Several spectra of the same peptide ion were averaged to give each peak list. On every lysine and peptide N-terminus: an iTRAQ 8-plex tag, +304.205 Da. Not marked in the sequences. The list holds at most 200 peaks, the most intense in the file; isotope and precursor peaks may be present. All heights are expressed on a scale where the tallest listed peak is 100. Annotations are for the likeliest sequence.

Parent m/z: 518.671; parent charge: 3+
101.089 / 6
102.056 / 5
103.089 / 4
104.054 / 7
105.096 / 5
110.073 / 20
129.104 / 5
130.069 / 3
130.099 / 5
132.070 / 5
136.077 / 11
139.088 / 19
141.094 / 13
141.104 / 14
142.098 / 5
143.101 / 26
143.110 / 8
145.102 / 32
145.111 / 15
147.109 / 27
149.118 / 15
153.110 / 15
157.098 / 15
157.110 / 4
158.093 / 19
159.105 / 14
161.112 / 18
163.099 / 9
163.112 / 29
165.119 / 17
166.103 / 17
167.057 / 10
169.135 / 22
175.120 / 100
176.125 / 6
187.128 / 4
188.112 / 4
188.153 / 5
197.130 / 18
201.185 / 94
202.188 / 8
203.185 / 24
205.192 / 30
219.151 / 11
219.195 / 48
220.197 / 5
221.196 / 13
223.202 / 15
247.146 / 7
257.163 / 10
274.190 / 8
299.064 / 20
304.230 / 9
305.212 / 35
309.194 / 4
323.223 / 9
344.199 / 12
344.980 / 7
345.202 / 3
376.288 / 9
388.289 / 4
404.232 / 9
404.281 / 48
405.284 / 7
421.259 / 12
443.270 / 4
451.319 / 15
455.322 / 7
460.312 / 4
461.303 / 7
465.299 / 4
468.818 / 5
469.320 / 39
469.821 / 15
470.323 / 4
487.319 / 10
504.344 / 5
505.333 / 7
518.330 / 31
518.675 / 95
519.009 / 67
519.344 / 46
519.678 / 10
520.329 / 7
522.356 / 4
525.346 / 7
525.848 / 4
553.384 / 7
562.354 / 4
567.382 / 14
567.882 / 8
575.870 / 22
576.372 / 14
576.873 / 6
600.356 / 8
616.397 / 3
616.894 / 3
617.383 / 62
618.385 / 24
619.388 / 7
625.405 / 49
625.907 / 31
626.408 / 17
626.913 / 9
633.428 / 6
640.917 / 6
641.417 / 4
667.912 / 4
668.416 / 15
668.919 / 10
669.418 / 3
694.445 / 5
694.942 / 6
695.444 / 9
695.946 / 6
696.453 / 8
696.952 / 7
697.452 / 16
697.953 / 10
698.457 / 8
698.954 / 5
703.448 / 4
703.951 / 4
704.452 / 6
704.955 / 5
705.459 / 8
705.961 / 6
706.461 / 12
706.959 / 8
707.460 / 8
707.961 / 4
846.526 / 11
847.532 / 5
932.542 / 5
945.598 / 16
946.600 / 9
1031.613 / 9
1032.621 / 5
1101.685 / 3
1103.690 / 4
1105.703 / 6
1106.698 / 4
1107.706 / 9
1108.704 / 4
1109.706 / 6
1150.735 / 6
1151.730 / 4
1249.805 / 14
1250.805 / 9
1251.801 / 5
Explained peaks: y1 +R (175.120); y2 +V (274.190); y3 +F (421.259); y4 +V (520.329); y5 +P (617.383); y5++ (309.194); y6++ +K (525.346); y7 +T (1150.735); y7++ (575.870); b1 +V (404.281); b2 +T (505.333); b3++ +K (469.320); b5++ +PV (567.382); b6++ +F (640.917); y1-H2O (157.110); y1-NH3 (158.093); y2-NH3 (257.163); y3-NH3 (404.232); y5-NH3 (600.356); b2-H2O (487.319); b3-H2O++ (460.312); a1 (376.288); prec+++ (518.675); int PVF (344.199); int PVFV (443.270); intact tag (305.212); y1 13C (176.125); int PVF 13C (345.202); b1 13C (405.284); b3++ 13C (469.821); b3++ 13C2 (470.323); prec+++ 13C (519.009); prec+++ 13C2 (519.344); prec+++ 13C3 (519.678); y6++ 13C (525.848); b5++ 13C (567.882); y7++ 13C (576.372); y7++ 13C2 (576.873); y5 13C (618.385); y5 13C2 (619.388); b6++ 13C (641.417); y7 13C (1151.730)
Plausible peptides:
1. VTKPVFVR: secure, 99%
Modified residues: only the fixed ones | Elemental formula: C59[13C]14H124N18[15N]2O16 | Intensity explained: 39% | Protein: Aminomethyltransferase (gcvT, P27248) | Location: 351-358 | Order not fixed by the main ion series: none

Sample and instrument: Organism(s): Escherichia coli. Ions fragmented via HCD.